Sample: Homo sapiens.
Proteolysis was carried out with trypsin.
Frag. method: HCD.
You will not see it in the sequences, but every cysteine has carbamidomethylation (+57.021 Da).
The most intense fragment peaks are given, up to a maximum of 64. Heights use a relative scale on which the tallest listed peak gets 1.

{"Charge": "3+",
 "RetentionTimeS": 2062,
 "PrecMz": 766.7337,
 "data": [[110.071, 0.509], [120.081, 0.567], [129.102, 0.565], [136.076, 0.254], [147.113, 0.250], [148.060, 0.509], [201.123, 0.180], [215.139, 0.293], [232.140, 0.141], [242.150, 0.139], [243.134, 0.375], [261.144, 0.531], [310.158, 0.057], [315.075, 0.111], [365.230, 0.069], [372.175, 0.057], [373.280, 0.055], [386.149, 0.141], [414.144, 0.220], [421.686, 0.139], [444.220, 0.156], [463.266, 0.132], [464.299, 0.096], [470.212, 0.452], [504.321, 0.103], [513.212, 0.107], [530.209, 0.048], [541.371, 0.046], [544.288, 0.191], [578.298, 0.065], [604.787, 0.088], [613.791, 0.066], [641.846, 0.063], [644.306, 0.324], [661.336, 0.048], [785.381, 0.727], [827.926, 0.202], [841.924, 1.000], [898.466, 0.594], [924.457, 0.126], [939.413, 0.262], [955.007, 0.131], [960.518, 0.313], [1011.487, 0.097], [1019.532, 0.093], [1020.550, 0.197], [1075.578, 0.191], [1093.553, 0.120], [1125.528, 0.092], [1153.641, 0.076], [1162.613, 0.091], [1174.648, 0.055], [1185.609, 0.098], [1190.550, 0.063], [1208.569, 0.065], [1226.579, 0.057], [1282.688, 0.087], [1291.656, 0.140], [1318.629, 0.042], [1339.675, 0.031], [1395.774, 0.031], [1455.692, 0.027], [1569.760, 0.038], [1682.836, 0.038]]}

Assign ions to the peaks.
148.060 [y1 +E] | 261.144 [y2 +I] | 365.230 [b3 +KVH] | 464.299 [b4 +V] | 1153.641 [b10] | 1282.688 [b11 +E] | 641.846 [b11++] | 1569.760 [b14 +GDD] | 785.381 [b14++] | 1682.836 [b15 +L] | 841.924 [b15++] | 898.466 [b16++ +I] | 955.007 [b17++ +L] | 1019.532 [b18++ +E] | 243.134 [y2-H2O] | 372.175 [y3-H2O] | 201.123 [int VT] | 215.139 [int TL] | 110.071 [imm. H]

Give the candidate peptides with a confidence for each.
KVHVTKDMTLEGDDLILEIE
Est. probability: 0.99

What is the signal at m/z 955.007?
The peak at m/z 955.007 comes from b17++, that is, the first 17 residues (KVHVTKDMTLEGDDLIL), charge 2+.